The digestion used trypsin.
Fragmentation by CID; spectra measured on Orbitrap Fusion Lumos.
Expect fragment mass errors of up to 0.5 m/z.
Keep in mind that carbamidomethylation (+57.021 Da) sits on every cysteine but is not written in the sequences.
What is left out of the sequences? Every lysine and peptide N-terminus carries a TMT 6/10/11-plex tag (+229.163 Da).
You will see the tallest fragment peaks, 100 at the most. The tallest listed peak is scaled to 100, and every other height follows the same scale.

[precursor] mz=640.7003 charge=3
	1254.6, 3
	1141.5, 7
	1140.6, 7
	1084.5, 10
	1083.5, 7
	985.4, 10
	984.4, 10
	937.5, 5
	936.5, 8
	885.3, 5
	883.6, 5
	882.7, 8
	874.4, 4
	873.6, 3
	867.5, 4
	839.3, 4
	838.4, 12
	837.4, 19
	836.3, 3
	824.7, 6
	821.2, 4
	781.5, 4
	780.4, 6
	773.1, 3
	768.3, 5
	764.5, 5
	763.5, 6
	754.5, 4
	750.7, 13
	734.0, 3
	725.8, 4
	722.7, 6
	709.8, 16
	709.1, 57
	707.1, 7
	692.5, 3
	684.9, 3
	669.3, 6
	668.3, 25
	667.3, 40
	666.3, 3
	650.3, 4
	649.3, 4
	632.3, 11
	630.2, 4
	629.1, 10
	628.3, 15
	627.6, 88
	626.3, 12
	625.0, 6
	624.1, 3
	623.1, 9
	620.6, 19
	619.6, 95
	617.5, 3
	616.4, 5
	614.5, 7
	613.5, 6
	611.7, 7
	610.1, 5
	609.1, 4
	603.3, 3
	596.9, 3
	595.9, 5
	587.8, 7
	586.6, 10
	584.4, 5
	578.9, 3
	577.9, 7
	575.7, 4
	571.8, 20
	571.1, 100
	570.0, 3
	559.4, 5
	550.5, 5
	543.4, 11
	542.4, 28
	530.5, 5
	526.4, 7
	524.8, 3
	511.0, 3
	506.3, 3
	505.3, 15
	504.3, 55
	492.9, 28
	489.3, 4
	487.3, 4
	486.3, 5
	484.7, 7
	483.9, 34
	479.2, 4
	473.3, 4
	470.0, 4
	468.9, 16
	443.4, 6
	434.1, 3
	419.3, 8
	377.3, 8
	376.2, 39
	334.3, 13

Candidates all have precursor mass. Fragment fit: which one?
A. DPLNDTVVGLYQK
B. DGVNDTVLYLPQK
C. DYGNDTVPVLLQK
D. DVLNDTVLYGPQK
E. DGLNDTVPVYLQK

Option A, DPLNDTVVGLYQK. Counting the matched b and y ions gives 15 for A, 3 for B, 4 for C, 4 for D and 7 for E.

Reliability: 99%
Annotation: 334.3: y3++, 376.2: y1, 377.3: y1 isotope, 468.9: y6++, 483.9: b7-H2O++, 492.9: b7++, 504.3: y2, 505.3: y2 isotope, 542.4: b8++, 571.1: b9++, 626.3: y9++, 627.6: b10++, 667.3: y3, 709.1: b11++, 780.4: y4, 837.4: y5, 838.4: y5 isotope, 885.3: b6, 936.5: y6, 937.5: y6 isotope, 984.4: b7, 1083.5: b8, 1140.6: b9